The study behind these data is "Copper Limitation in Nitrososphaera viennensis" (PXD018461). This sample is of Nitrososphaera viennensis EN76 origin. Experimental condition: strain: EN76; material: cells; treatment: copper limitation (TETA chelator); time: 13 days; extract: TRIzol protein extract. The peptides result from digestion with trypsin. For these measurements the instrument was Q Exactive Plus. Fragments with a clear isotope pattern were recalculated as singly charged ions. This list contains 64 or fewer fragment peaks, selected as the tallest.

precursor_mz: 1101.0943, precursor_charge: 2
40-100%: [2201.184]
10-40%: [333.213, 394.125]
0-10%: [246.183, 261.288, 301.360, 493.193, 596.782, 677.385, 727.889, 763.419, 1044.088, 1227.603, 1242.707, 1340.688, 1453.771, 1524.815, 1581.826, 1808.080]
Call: DYDVPERPIAAILAGSTVSVK, 90%
Mods: none; Molecular formula: C98H161N25O32; Mass error: +0.0 ppm; Share of listed intensity explained: 93%; Backbone bonds with an ion: 9 of 20; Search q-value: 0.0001; Species: Nitrososphaera viennensis
Ions assigned:
| m/z | ion |
|---|---|
| 246.183 | y2 |
| 333.213 | y3 |
| 677.385 | y7 |
| 1808.080 | y18 |
| 394.125 | b3 |
| 493.193 | b4 |
| 1227.603 | b11 |
| 1340.688 | b12 |
| 1453.771 | b13 |
| 1524.815 | b14 |
| 1581.826 | b15 |
| 2201.184 | p |